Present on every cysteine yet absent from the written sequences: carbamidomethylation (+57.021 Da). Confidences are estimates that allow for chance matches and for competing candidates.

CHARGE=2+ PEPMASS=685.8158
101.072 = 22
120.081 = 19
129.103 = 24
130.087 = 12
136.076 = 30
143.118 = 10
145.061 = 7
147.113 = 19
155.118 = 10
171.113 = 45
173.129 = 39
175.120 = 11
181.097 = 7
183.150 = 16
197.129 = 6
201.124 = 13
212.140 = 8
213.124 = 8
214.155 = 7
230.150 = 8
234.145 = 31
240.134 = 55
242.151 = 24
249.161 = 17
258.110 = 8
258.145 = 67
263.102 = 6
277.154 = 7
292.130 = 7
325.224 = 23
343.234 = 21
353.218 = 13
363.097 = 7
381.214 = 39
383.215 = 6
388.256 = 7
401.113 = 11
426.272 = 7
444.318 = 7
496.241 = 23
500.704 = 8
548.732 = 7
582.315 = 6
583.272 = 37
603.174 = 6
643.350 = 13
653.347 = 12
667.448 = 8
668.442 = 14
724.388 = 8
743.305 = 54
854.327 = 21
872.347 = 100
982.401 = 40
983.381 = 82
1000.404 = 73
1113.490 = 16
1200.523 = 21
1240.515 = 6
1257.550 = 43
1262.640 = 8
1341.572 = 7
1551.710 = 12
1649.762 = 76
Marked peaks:
mz,ion
101.07,imm Q
120.08,imm F
129.10,y1-H2O
130.09,y1-NH3
143.12,a2
145.06,internal GS
147.11,y1
171.11,b2
173.13,internal SL-CO
201.12,internal SL
214.16,internal LQ-CO
230.15,a3
234.15,y2
240.13,b3-H2O
242.15,internal LQ
258.11,internal QE
258.15,b3
263.10,internal DF
353.22,b4-H2O
363.10,internal CSD
381.21,y3
496.24,y4
500.70,y8^2
548.73,y9-NH3^2
583.27,y5
743.31,y6
872.35,y7
982.40,y8-H2O
983.38,y8-NH3
1000.40,y8
1113.49,y9
1200.52,y10
1240.52,y11-NH3
1257.55,y11
Top candidate: LGSLQECSDFSK
P(correct): 0.99
Other contenders: -
Mods: only the fixed ones; Elemental formula: C57H91N15O22S; Monoisotopic mass: 1369.6184 Da; Bond coverage: 11 of 11; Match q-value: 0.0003; Source protein: DUF1295-domain-containing protein (SMACR_00167, A0A8S8ZFG2); Residues whose order the peaks leave open: none

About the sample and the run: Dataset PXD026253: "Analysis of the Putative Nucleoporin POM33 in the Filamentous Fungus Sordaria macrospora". The sample was prepared from Sordaria macrospora. Recorded for this sample: material: mycelium; medium: biomalt maize medium (BMM), liquid; time: 3 days growth; extract: anti-TagRFP-T pulldown, in-gel tryptic digest. Protease: trypsin. The peptides were measured on Q Exactive HF. Peaks come from MaxQuant's processed lists, in which most multiply charged fragments are given as 1+.